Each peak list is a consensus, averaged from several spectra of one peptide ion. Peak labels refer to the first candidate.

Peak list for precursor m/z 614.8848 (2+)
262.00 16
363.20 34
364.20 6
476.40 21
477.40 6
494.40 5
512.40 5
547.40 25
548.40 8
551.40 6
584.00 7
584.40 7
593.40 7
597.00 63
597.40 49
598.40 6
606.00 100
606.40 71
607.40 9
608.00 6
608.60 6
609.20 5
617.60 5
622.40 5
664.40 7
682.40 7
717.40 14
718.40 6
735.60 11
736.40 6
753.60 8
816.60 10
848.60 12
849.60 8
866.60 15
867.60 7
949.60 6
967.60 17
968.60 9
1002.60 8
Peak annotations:
  262.00 y2
  363.20 y3
  364.20 y3 13C
  476.40 y4
  477.40 y4 13C
  494.40 b5-H2O
  512.40 b5
  547.40 y5
  548.40 y5 13C
  593.40 b6-H2O
  606.00 p-H2O++
  664.40 b7-H2O
  682.40 b7
  717.40 y7
  718.40 y7 13C
  735.60 b8-H2O
  736.40 b8-H2O 13C
  753.60 b8
  816.60 y8
  848.60 b9-H2O
  849.60 b9-H2O 13C
  866.60 b9
  867.60 b9 13C
  949.60 b10-H2O
  967.60 b10
  968.60 b10 13C
  1002.60 y10
First choice: LLSVVVAALTSR (high, 99%)
PTMs: none
Share of listed intensity explained: 61%
Bonds covered: 7 of 11
Order not fixed by the main ion series: S3-V4, V6-A7, S11-R12

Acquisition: This one is from Danio rerio. Fragmentation type: CID. Fragments were measured at unit resolution, so match them within 0.5 m/z.